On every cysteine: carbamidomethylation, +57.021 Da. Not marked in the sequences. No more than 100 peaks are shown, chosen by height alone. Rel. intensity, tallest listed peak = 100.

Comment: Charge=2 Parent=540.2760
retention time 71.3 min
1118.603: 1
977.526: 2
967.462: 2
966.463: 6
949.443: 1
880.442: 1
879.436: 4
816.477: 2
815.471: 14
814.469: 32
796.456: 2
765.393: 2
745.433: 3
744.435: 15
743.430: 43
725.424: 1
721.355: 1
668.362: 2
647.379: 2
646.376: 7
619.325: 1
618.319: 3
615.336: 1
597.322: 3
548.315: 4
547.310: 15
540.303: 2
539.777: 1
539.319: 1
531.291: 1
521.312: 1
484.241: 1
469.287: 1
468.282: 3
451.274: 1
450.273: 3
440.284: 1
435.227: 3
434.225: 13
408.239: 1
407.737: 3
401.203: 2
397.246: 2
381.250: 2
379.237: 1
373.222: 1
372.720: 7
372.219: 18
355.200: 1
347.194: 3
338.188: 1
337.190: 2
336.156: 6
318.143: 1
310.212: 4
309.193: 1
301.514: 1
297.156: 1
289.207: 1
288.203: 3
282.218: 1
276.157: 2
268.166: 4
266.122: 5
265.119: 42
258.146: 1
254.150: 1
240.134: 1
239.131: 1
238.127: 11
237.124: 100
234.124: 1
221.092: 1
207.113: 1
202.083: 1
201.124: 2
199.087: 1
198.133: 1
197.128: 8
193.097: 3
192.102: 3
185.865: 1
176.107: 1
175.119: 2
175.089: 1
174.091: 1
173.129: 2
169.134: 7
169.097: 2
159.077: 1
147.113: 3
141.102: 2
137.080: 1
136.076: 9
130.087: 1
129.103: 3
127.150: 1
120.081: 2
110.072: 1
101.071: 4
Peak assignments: y1 = 175.119 | y2 = 288.203 | y4 = 531.291 | y5 = 618.319 | y6 = 765.393 | y7 = 879.436 | y8 = 966.463 | b2 = 201.124 | y8-NH3 = 949.443 | b3-H2O = 297.156 | a2 = 173.129 | Imm-Q = 101.071 | Imm-F = 120.081 | y2 isotope = 289.207 | y5 isotope = 619.325 | y7 isotope = 880.442 | y8 isotope = 967.462
Sequence: ISNFSQDIR (confidence 0.90)
PTMs: none; Theoretical neutral mass: 1078.5407 Da; Error: -3.0 ppm; Explained intensity: 7%; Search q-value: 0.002; Organism: Gallus gallus; Observed mass: 1078.537 Da; Order not shown by the fragments: Q6-D7

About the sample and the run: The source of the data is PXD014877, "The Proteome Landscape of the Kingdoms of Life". The sample: organism: Gallus gallus; fraction: high-pH fraction 7. Cleavage enzyme: trypsin. Setup: Q Exactive, HCD.